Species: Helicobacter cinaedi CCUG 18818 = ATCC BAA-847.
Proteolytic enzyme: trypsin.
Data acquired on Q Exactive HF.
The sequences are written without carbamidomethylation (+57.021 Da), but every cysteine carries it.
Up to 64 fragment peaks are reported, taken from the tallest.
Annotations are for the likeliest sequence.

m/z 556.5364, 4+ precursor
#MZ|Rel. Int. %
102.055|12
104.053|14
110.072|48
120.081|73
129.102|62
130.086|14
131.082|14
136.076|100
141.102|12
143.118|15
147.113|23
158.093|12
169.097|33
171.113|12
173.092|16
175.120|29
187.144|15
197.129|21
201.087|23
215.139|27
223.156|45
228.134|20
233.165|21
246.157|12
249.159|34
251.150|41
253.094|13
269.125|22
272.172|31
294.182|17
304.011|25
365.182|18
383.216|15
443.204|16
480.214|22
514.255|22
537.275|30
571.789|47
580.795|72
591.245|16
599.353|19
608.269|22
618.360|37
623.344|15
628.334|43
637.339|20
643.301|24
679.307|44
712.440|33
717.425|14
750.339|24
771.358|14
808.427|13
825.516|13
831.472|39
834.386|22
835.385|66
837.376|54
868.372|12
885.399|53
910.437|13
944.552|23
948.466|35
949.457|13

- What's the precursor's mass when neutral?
  Taking the proton mass 1.00728 off the m/z and then multiplying by 4 gives 2222.116 Da.

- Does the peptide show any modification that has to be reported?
  None to report.

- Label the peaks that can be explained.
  {"104.053": "immonium M", "110.072": "immonium H", "129.102": "y_1-H2O", "130.086": "y_1-NH3", "147.113": "y_1", "223.156": "a_2", "251.150": "b_2", "365.182": "y_3", "480.214": "y_4", "537.275": "b_9^2", "571.789": "b_10-H2O^2", "580.795": "b_10^2", "591.245": "y_5-NH3", "608.269": "y_5", "628.334": "b_11-H2O^2", "637.339": "b_11^2", "679.307": "y_6", "750.339": "y_7", "808.427": "b_7", "837.376": "y_8"}

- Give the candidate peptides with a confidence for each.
  HITTQNLHQSLISAAQDSMK
Estimated probability: 99%

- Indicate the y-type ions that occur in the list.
  y1, y3, y4, y5, y6, y7 and y8.

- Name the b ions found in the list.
  b2, b7, b9, b10 and b11.

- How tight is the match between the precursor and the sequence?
  +2.3 ppm, based on a calculated m/z of 556.5351.

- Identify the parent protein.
  Glyceraldehyde 3-phosphate dehydrogenase domain protein (gap_1, A0AAI8MKA9), residues 259 to 278.